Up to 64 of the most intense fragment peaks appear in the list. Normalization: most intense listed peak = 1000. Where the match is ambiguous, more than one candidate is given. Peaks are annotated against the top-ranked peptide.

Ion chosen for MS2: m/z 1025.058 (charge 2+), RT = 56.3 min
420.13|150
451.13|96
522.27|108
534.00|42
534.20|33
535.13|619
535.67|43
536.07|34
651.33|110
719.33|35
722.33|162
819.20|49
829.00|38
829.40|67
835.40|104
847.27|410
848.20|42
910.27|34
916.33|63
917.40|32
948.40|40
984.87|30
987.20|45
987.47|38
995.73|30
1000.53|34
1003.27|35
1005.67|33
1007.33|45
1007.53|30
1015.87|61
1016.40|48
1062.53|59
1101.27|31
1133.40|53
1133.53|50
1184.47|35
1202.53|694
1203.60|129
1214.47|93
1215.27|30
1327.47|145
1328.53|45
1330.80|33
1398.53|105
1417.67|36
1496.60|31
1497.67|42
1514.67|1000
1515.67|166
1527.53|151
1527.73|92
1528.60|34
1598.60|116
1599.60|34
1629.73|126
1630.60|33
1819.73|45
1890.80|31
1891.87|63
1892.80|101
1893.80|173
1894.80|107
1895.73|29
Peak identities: b1 at 420.13 | y1 at 451.13 | y2 at 522.27 | b2 at 535.13 | y3 at 651.33 | b4 at 719.33 | y4 at 722.33 | a5 at 819.20 | b5-H2O at 829.40 | y5 at 835.40 | b5 at 847.27 | b5 iso1 at 848.20 | b6 at 916.33 | b6 iso1 at 917.40 | y6 at 948.40 | b7 at 987.20 | y7 at 1062.53 | b8 at 1101.27 | y8 at 1133.53 | y9-H2O at 1184.47 | y9 at 1202.53 | y9 iso1 at 1203.60 | b9 at 1214.47 | b9 iso1 at 1215.27 | b10 at 1327.47 | b10 iso1 at 1328.53 | b11 at 1398.53 | y11 at 1417.67 | y12-NH3 at 1497.67 | y12 at 1514.67 | y12 iso1 at 1515.67 | b12 at 1527.53 | b13 at 1598.60 | b13 iso1 at 1599.60 | y13 at 1629.73 | y13 iso1 at 1630.60
Proposed peptide: [TMTpro]-DDPSQS[Dehydrated]ANLLAEAK[TMTpro], probability 90%
Modified residues: a TMTpro tag on the N-terminus, dehydration on S6 and a TMTpro tag on K14 | Formula: C76[13C]14H147N19[15N]4O30 | Theoretical neutral mass: 2048.1035 Da | Taxon: Staphylococcus aureus | Neutral mass: 2048.101 Da | Stretches of unproven order: none

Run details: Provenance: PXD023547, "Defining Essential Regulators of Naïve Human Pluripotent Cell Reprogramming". Sampled organism(s): Homo sapiens. Experimental condition: material: pluripotent stem cell chromatin; extract: anti-PCGF3+5 chromatin immunoprecipitation (RIME). Protein cleavage by trypsin. Precursors were fragmented using CID; instrument: Orbitrap Fusion Lumos. Fragment m/z values are accurate only to about 0.5.